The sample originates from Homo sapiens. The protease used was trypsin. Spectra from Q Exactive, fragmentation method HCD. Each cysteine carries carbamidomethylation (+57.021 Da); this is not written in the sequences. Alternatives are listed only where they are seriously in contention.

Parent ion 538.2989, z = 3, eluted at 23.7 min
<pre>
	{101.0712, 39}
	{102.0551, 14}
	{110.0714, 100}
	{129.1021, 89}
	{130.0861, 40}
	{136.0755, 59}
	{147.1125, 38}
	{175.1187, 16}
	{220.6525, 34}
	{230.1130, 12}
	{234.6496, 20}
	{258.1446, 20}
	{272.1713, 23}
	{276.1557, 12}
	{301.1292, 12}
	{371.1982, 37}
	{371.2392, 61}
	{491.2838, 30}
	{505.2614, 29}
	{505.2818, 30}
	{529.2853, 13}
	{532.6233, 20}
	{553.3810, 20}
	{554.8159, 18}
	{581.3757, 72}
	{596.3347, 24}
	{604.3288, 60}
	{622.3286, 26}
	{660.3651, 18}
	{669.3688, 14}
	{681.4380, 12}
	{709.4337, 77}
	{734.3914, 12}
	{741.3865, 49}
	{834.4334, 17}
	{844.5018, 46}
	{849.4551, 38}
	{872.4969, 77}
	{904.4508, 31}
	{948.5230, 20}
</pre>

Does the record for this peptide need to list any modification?
No modification to report.

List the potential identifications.
1) RLTPLQYHVTQEK | high, 99%

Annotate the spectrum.
y(1)	147.1125
y(2)	276.1557
y(4)	505.2614
y(5)	604.3288
y(6)	741.3865
y(6)++	371.1982
y(7)	904.4508
b(3)	371.2392
b(4)++	234.6496
b(5)	581.3757
b(6)	709.4337
b(7)	872.4969
b(8)++	505.2818
b(9)++	554.8159
b(11)++	669.3688
y(1)-H2O	129.1021
y(1)-NH3	130.0861
y(2)-H2O	258.1446
b(10)-H2O++	596.3347
b(11)-H2O++	660.3651
a(5)	553.3810
a(6)	681.4380
a(7)	844.5018
prec-NH3+++	532.6233
internal TQ	230.1130
internal YH	301.1292
imm. Q	101.0712
imm. E	102.0551
imm. H	110.0714
imm. Y	136.0755

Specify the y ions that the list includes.
y1, y2, y4, y5, y6 and y7.